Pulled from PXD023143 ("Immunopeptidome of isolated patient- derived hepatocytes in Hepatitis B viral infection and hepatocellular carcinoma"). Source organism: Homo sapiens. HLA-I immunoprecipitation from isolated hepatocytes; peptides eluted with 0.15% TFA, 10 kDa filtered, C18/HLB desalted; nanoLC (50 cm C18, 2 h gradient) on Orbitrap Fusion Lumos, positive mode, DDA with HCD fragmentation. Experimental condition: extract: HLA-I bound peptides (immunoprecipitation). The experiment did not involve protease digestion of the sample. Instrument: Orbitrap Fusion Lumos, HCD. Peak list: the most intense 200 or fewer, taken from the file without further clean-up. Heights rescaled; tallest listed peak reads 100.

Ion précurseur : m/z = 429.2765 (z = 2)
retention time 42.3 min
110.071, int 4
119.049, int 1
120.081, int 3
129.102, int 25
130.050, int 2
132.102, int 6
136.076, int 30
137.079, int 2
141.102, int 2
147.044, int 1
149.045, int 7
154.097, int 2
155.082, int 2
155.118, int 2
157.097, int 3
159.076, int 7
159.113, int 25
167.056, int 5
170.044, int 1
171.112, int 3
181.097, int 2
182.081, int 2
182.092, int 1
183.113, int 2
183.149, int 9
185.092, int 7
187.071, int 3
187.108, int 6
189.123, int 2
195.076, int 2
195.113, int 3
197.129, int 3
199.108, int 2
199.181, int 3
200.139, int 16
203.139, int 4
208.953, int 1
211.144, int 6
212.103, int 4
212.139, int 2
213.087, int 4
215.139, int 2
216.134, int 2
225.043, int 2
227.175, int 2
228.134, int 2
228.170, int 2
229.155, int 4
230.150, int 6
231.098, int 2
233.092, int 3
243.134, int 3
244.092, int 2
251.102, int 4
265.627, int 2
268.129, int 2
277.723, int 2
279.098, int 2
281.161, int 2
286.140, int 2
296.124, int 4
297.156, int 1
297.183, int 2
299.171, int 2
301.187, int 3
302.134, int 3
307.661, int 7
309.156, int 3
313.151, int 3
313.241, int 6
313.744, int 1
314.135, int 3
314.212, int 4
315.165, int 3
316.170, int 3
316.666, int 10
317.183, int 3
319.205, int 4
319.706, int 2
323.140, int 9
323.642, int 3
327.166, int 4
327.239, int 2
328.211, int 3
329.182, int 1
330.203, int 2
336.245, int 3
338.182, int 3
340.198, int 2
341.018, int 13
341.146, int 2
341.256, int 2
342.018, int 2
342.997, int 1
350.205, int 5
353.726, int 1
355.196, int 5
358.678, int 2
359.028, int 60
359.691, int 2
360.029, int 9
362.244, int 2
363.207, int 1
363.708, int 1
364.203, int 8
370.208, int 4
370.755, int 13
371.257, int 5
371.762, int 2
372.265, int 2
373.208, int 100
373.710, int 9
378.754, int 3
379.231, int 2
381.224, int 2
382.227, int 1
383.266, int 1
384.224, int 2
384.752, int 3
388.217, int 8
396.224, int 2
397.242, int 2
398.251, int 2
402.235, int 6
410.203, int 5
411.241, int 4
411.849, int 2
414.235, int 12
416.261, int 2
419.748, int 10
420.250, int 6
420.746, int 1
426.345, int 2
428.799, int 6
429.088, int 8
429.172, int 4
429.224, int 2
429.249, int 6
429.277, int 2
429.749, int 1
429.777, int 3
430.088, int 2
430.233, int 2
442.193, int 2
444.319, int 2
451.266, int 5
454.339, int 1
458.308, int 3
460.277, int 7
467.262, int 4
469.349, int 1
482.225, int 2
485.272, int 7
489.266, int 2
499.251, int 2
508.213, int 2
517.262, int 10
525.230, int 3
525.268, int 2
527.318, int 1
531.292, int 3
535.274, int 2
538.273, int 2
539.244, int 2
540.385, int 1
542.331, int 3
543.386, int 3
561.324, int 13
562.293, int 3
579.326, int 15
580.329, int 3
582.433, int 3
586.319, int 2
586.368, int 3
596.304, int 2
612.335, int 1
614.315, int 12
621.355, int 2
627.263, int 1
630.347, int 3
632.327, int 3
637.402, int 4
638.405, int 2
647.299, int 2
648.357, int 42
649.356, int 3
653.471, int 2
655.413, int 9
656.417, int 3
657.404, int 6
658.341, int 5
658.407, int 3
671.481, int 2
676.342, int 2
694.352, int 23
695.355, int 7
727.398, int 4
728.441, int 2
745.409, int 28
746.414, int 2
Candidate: DAKVKLIA - 0.70; or something else - 0.30
Neutral mass: 856.538 Da
Marked peaks:
159.076 a2
187.071 b2
199.108 b4-NH3^2
203.139 y2
297.156 b3-H2O
315.165 b3
319.205 b6-H2O^2
319.706 b6-H2O^2 iso1
328.211 b6^2
336.245 y6^2
384.752 b7^2
396.224 b4-H2O
414.235 b4
429.277 precursor^2
444.319 y4
542.331 b5
543.386 y5
637.402 b6-H2O
638.405 b6-H2O iso1
655.413 b6
656.417 b6 iso1
671.481 y6